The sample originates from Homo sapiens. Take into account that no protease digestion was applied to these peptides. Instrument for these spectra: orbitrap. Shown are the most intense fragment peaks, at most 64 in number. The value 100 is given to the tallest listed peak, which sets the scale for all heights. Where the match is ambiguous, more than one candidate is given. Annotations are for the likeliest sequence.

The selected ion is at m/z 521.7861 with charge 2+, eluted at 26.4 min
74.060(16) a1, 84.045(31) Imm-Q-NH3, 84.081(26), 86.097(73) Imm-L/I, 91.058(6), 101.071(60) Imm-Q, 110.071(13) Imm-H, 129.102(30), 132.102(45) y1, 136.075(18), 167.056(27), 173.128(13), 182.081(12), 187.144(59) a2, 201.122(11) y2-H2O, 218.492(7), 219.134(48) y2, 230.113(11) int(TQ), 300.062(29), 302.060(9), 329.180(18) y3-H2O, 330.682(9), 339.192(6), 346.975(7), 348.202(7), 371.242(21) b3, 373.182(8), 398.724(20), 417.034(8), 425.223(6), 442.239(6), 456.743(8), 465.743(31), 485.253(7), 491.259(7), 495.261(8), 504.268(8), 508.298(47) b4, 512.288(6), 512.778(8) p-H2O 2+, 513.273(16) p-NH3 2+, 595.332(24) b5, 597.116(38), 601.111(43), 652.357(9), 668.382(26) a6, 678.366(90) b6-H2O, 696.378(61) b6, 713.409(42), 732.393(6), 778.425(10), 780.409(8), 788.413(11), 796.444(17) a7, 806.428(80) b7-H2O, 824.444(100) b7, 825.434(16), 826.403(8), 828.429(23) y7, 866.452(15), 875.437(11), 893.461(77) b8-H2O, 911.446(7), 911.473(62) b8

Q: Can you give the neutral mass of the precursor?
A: In daltons, 1041.558, from (m/z − 1.00728) × 2.

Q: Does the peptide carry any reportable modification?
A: None to report.

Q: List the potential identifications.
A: TIRHSTQSL
Reliability: near certain

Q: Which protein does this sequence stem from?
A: Tubulin-specific chaperone D (TBCD, Q9BTW9), residues 997 to 1005.